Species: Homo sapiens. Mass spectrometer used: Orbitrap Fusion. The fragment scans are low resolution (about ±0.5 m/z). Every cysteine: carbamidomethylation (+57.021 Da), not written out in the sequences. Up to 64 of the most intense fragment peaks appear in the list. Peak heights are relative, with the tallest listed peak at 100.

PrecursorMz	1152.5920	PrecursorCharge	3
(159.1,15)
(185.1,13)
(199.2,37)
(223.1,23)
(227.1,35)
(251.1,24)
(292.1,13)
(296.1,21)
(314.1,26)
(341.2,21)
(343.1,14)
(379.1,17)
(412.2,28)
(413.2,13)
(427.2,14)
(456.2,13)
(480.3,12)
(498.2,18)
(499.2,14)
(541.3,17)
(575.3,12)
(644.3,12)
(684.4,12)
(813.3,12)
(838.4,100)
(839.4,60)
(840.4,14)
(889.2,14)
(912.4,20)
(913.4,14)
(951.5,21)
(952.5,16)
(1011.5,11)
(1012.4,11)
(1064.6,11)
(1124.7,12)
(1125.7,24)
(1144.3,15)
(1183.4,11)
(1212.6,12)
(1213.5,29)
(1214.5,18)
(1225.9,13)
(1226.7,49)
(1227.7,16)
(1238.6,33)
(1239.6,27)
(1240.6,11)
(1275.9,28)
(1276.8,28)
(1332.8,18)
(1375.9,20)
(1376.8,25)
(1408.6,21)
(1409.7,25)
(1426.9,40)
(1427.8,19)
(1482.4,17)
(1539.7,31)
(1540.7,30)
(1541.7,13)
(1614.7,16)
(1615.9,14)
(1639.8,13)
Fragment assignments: y2 341.2 | y3 412.2 | y4 541.3 | y7 838.4 | y8 951.5 | y9 1064.6 | y11 1238.6 | y13 1408.6 | y14 1539.7 | y23(2+) 1275.9 | y25(2+) 1375.9 | b2 227.1 | b3 314.1 | b3-H2O 296.1 | a2 199.2 | immonium W 159.1 | y7 iso1 839.4 | y8 iso1 952.5 | y11 iso1 1239.6 | y14 iso1 1540.7
Likeliest peptide: LLSYQTSLVSDGETWHVMGISSLLPSLEAWK[Label:13C(6)15N(2)] (confident, 99%)
Elemental formula: C151[13C]6H243N35[15N]2O48S
Theoretical neutral mass: 3454.7574 Da
Error: -0.9 ppm
Explained intensity: 44%
Bond coverage: 13 of 30
Protein's organism: Homo sapiens
Stretches of unproven order: Y4-T6, S7-L8, V9-V17, G19-I20, P25-L27, W30-K31